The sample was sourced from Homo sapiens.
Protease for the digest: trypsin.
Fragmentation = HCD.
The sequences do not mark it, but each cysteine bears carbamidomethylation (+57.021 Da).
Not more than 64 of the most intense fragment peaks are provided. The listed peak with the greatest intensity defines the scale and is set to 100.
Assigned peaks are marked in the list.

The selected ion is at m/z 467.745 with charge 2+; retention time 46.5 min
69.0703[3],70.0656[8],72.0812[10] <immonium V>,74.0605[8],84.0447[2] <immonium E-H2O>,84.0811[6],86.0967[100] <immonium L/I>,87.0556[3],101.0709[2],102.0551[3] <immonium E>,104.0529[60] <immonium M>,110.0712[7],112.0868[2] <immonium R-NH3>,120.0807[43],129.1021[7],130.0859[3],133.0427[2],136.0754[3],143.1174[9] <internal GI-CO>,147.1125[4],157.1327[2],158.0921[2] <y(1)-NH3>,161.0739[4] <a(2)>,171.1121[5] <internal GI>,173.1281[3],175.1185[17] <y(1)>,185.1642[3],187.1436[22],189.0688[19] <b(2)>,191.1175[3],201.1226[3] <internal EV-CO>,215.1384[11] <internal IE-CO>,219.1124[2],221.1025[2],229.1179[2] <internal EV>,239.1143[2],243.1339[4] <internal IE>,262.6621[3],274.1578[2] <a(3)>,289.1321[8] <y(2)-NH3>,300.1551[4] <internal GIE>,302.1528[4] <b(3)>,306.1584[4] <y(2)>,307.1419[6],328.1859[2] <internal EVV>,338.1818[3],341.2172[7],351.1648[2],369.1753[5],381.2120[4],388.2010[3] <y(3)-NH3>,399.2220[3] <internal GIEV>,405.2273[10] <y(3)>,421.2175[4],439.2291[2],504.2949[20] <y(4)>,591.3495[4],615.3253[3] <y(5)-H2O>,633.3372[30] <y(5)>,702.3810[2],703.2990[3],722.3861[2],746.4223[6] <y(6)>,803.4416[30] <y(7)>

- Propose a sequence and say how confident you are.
  MGIEVVMR (0.99)